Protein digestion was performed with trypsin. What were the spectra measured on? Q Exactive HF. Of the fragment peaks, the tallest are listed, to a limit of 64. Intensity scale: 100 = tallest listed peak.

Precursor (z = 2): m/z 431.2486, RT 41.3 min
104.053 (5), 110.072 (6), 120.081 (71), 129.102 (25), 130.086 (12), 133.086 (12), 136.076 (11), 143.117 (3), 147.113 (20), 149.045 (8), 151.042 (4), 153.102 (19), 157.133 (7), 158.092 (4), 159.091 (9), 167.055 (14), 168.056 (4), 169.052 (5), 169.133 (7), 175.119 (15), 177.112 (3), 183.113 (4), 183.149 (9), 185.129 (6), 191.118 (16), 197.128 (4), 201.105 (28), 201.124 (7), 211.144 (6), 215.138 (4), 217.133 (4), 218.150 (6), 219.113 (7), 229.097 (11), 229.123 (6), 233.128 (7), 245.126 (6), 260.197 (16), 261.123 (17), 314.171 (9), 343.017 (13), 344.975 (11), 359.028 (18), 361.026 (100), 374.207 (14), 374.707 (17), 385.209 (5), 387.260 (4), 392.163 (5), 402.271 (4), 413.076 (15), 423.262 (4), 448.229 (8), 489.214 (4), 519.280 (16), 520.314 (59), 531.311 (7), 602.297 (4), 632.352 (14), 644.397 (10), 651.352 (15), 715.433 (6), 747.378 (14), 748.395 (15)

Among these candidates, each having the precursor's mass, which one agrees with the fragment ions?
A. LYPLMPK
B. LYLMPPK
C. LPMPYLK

The answer is C, LPMPYLK.

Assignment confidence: near certain
Assigned peaks: 104.05 (immonium M); 129.10 (y1-18); 130.09 (y1-17); 136.08 (immonium Y); 147.11 (y1); 183.15 (a2); 211.14 (b2); 260.20 (y2); 374.21 (int. PYL); 374.71 (y6^2+); 392.16 (int. MPY); 423.26 (y3); 489.21 (int. PMPY); 520.31 (y4); 602.30 (b5); 651.35 (y5); 748.40 (y6)